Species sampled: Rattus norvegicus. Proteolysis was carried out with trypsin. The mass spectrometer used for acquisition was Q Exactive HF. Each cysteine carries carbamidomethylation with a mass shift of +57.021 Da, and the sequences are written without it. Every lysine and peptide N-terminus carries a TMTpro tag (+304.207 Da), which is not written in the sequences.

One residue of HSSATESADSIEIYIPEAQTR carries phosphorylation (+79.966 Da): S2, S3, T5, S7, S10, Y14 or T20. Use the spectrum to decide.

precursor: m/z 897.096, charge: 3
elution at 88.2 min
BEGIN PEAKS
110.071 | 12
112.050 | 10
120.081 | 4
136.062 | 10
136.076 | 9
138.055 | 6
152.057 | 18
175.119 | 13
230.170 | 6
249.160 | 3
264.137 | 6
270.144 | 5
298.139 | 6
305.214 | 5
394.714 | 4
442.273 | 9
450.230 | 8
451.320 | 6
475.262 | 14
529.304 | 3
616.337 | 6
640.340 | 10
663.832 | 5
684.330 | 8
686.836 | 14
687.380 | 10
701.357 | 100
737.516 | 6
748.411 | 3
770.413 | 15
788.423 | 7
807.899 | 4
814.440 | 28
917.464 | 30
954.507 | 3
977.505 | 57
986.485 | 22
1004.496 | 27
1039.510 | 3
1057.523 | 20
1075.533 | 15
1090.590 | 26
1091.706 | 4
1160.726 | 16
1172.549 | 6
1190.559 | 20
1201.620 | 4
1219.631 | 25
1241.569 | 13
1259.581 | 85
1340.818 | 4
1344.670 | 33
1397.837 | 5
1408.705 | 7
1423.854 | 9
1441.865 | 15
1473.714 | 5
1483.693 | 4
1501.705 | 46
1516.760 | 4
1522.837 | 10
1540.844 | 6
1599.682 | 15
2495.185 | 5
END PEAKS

Putting the modification on S10 matches b7 at 1004.496 and b9 at 1190.559; putting it on S7 does not. It is S10, and not Y14, that fits y8 at 977.505, y9 at 1090.590 and y10 at 1219.631. The ions b6 at 917.464, b7 at 1004.496 and b9 at 1190.559 fit S10 and not T5. It is on S10, making the peptide HSSATESADS(ph)IEIYIPEAQTR.

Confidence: firm
Peak labels: imm H 110.071, imm Y 136.076, y1 175.119, internal-PEA 298.139, intact tag 305.214, b5 2+ 394.714, b1 442.273, b6-H2O 2+ 450.230, y4 475.262, b2 529.304, b3 616.337, y6-NH3 684.330, b11-H3PO4 2+ 686.836, b4 687.380, y6 701.357, b5-H2O 770.413, b5 788.423, b13-H3PO4 2+ 807.899, y7 814.440, b6 917.464, y8 977.505, b7-H2O 986.485, b7 1004.496, b8-H2O 1057.523, b8 1075.533, y9 1090.590, b9-H2O 1172.549, b9 1190.559, y10-H2O 1201.620, y10 1219.631, b10-H3PO4 1259.581, b12-H3PO4 1501.705, y13-H3PO4 1516.760, b12 1599.682